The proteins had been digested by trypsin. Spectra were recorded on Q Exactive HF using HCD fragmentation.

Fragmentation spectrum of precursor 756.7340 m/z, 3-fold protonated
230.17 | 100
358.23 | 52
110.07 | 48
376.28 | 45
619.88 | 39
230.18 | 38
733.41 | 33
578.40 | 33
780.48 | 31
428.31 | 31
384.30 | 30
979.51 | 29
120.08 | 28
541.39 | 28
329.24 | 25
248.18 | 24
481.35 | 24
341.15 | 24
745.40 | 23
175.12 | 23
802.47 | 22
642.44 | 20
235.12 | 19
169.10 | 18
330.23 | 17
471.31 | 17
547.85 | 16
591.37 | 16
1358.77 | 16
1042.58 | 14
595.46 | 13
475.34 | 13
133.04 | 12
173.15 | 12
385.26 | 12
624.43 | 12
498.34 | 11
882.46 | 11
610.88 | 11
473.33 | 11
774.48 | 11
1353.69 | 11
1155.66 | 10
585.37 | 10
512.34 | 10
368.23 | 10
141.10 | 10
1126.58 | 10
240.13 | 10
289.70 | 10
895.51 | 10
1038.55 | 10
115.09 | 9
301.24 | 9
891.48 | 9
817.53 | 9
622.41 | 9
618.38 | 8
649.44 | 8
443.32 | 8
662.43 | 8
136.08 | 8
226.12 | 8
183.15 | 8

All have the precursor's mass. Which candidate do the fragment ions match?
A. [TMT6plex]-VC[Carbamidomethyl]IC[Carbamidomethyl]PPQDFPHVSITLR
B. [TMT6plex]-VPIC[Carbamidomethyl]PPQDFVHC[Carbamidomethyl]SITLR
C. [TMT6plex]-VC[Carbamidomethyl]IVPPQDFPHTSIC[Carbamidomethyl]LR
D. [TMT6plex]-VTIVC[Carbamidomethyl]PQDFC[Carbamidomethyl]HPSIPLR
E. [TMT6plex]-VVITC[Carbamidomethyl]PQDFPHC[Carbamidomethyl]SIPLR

Answer: E

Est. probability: 0.99
Peak assignments: 110.07 -> H immonium, 120.08 -> F immonium, 133.04 -> C(cam) immonium, 175.12 -> y1, 230.17 -> intact tag, 301.24 -> a1, 329.24 -> b1, 341.15 -> PQD internal, 368.23 -> y3-17, 385.26 -> y3, 428.31 -> b2, 498.34 -> y4, 541.39 -> b3, 585.37 -> y5, 624.43 -> b4-18, 642.44 -> b4, 745.40 -> y6, 774.48 -> a5, 802.47 -> b5, 882.46 -> y7, 979.51 -> y8, 1126.58 -> y9